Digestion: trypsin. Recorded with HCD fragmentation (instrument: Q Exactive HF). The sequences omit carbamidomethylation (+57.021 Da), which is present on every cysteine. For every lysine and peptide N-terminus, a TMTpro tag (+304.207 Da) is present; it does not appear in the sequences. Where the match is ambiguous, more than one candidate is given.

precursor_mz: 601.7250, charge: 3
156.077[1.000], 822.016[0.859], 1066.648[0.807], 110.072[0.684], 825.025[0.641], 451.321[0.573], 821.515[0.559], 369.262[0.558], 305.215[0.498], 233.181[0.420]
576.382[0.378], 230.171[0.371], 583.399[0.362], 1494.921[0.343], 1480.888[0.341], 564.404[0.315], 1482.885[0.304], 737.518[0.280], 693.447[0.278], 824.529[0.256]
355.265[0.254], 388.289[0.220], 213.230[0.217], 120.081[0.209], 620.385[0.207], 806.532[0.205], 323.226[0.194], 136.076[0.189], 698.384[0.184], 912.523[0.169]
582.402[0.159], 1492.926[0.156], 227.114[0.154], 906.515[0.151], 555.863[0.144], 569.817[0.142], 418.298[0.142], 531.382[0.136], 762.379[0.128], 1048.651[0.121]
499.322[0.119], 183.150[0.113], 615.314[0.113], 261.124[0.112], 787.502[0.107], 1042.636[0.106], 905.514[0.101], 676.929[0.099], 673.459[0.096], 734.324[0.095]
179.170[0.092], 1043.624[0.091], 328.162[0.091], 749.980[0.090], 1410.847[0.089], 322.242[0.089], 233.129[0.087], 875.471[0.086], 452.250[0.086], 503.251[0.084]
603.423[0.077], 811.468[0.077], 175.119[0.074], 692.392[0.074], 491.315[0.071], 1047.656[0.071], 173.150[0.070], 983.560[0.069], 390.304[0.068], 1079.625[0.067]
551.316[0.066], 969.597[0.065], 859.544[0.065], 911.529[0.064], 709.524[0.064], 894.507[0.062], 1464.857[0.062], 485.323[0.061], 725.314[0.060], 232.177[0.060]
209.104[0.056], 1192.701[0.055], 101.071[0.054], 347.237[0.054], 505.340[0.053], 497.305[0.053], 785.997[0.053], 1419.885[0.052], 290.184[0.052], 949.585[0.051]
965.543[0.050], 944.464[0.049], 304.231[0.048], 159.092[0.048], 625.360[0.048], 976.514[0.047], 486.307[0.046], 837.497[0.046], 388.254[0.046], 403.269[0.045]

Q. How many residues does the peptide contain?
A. Its length is 7 residues.

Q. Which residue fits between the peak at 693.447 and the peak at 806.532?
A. The difference is 113.085, which corresponds to leucine or isoleucine (L/I), residue mass 113.084.

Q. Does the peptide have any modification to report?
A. No.

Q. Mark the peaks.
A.
m/z 451.321: y1
m/z 564.404: y2
m/z 693.447: y3
m/z 806.532: y4
m/z 969.597: y5
m/z 1066.648: y6
m/z 737.518: b1
m/z 369.262: b1++
m/z 499.322: b3++
m/z 555.863: b4++
m/z 620.385: b5++
m/z 676.929: b6++
m/z 709.524: a1
m/z 503.251: internal-PYLE
m/z 136.076: immonium Y
m/z 305.215: intact tag

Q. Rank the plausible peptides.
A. KPYLELK
Reliability: confident
Other contenders: none

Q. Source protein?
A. Ubiquitin carboxyl-terminal hydrolase 4 (USP4, Q13107), residues 415 to 421.